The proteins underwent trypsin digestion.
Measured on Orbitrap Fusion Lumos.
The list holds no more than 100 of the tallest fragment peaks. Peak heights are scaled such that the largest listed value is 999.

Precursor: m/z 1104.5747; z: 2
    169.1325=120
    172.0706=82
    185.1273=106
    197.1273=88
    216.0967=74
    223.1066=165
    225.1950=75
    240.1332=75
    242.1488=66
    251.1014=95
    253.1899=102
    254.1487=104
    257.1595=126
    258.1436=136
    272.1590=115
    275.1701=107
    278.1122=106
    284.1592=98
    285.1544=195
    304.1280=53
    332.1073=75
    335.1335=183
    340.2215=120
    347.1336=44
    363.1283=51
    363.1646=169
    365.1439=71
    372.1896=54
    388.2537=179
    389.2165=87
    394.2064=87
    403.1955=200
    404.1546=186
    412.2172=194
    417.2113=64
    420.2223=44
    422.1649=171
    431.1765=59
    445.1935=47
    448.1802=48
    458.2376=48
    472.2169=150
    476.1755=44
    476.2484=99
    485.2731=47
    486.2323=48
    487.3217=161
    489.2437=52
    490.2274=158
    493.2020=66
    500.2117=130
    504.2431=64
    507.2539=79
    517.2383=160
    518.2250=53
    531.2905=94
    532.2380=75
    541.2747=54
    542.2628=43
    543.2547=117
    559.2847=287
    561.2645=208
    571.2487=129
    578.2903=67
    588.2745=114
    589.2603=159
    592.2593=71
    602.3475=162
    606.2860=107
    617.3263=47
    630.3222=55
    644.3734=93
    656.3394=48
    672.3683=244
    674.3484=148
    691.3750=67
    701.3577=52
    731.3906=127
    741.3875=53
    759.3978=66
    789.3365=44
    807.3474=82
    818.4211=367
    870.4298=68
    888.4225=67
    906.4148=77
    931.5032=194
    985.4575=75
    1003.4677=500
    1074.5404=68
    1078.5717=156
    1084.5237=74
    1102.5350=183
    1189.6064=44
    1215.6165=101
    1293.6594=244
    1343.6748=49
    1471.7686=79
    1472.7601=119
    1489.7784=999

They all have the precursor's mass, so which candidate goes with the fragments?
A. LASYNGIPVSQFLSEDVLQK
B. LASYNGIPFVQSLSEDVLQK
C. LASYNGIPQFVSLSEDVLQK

Answer: A

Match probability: 99%
Matched peaks: [(275.1701, "y2+ +QK"), (388.2537, "y3+ +L"), (487.3217, "y4+ +V"), (602.3475, "y5+ +D"), (731.3906, "y6+ +E"), (818.4211, "y7+ +S"), (931.5032, "y8+ +L"), (1078.5717, "y9+ +F"), (1293.6594, "y11+ +SQ"), (1489.7784, "y13+ +PV"), (185.1273, "b2+ +LA"), (272.1590, "b3+ +S"), (606.2860, "b6+ +YNG"), (257.1595, "y2-H2O+"), (258.1436, "y2-NH3+"), (1189.6064, "y10-NH3+"), (1471.7686, "y13-H2O+"), (1472.7601, "y13-NH3+"), (254.1487, "b3-H2O+"), (417.2113, "b4-H2O+"), (532.2380, "b5-NH3+"), (588.2745, "b6-H2O+"), (589.2603, "b6-NH3+"), (701.3577, "b7-H2O+"), (578.2903, "a6+"), (284.1592, "int PVS"), (285.1544, "int NGI"), (332.1073, "int SED"), (335.1335, "int YNG"), (347.1336, "int SYN-H2O"), (363.1646, "int SQF"), (365.1439, "int SYN"), (389.2165, "int QFL"), (412.2172, "int PVSQ"), (422.1649, "int SYNG"), (431.1765, "int SEDV"), (445.1935, "int LSED"), (476.2484, "int SQFL"), (559.2847, "int PVSQF"), (672.3683, "int PVSQFL")]